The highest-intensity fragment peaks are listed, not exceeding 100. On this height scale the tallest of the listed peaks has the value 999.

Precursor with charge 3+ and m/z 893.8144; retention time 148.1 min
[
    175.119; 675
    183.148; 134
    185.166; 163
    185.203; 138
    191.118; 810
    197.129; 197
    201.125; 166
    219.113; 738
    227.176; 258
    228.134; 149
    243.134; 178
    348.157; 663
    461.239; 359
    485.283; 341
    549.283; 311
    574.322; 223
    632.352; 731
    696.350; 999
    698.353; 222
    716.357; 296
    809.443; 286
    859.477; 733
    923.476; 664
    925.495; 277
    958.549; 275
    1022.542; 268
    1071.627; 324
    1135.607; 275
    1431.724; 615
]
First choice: AFELLNSDDKVQAILVNIFGGIM[Oxidation]R
Estimated confidence: 0.99
Chemical formula: C120H195N31O36S
Matched intensity: 86%
Backbone bonds with an ion: 11 of 23
Source protein: Succinate--CoA ligase [ADP-forming] subunit beta, mitochondrial (SCS1, B8BS06)
Observed mass: 2678.421 Da
Marked peaks:
y1: 175.119
a2: 191.118
b2: 219.113
int LL: 227.176
int LN: 228.134
int EL: 243.134
b3: 348.157
b4: 461.239
y5-CH4SO: 485.283
y5: 549.283
b5: 574.322
y6-CH4SO: 632.352
y6: 696.350
b13++: 716.357
y7: 809.443
y8-CH4SO: 859.477
y8: 923.476
y9-CH4SO: 958.549
y9: 1022.542
y10-CH4SO: 1071.627
b13: 1431.724

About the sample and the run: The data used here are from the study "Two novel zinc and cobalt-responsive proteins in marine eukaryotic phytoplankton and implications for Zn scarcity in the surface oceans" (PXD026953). Log-phase biomass pooled from duplicate cultures; SDS/HEPES lysis, DTT/iodoacetamide, magnetic bead (SP3-like) cleanup, overnight trypsin digestion; reverse-phase LC-MS/MS on a Q Exactive, technical triplicate injections, spectral counting. Sample details: organism: Thalassiosira pseudonana; strain: CCMP1335; material: whole cells; treatment: cobalt added (no zinc); time: log phase; medium: EDTA-buffered trace metal seawater medium. Protease used: trypsin. MS used: Q Exactive.